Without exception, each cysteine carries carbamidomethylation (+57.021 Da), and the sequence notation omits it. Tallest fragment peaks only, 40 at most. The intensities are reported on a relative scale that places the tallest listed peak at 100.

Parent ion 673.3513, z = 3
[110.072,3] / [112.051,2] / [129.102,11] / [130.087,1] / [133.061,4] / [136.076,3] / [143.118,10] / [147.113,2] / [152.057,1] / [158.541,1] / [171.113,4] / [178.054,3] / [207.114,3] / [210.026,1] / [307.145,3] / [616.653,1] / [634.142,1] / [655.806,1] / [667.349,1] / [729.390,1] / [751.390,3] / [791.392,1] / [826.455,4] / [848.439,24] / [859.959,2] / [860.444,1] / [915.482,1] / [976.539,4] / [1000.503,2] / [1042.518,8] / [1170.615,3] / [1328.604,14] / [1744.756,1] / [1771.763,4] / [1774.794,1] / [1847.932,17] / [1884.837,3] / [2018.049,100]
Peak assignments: prec = 2018.049, y7 = 848.439, y16 = 1847.932, y1-H2O = 129.102, a2 = 143.118, b10 = 1042.518, b2 = 171.113, y8 = 976.539, b8 = 826.455, b11 = 1170.615, y2 = 307.145, y6 = 751.390, y15^2+ = 859.959, y1 = 147.113, y16^3+ = 616.653, prec-H2O^3+ = 667.349, y1-NH3 = 130.087, y16-H2O^2+ = 915.482
Putative peptide: AVEEARAVTDKPSLLMCK
Confidence: high
Modifications: only the fixed ones | Molecular formula: C85H148N24O28S2 | Calculated mass: 2017.0336 Da | Precursor mass error: -0.8 ppm | Bonds covered: 8 of 17 | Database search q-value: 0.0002 | From protein: Transketolase 1 (tktA, P27302) | Precursor neutral mass: 2017.032 Da

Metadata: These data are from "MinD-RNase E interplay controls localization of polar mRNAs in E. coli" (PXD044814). The analysed material came from Escherichia coli. Sample details: strain: chi1488 (minicell-producing); material: minicells (cell poles); extract: anti-GFP pull-down of MS2-GFP-bound RNA, on-bead tryptic digest. Enzyme used for proteolysis: trypsin. Instrument used: Q Exactive Plus. Fragments with a clear isotope pattern were recalculated as singly charged ions.